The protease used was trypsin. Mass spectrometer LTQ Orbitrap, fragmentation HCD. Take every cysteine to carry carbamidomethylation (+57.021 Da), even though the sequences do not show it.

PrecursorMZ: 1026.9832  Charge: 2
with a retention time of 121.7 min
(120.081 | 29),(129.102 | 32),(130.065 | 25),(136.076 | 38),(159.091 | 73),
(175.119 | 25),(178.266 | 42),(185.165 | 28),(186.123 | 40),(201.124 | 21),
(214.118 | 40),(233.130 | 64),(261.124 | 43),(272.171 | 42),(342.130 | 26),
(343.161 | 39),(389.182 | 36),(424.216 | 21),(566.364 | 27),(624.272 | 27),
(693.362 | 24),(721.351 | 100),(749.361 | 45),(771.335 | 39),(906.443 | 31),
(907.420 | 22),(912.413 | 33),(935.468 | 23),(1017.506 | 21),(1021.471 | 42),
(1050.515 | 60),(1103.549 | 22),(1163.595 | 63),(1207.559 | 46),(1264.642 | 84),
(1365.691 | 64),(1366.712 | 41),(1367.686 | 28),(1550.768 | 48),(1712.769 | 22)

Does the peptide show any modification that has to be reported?
Nope.

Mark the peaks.
* 175.119 = y1
* 693.362 = y5
* 1050.515 = y8
* 1163.595 = y9
* 1264.642 = y10
* 1365.691 = y11
* 1550.768 = y13
* 214.118 = b2
* 343.161 = b3
* 186.123 = a2
* 120.081 = Imm-F

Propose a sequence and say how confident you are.
NVECGQTTLDELEELFR
Match probability: 99%
Other contenders: -

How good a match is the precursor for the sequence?
Against the calculated m/z of 1026.9808, the error is +2.4 ppm.

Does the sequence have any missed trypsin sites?
Zero missed sites.

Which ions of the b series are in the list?
b2 and b3.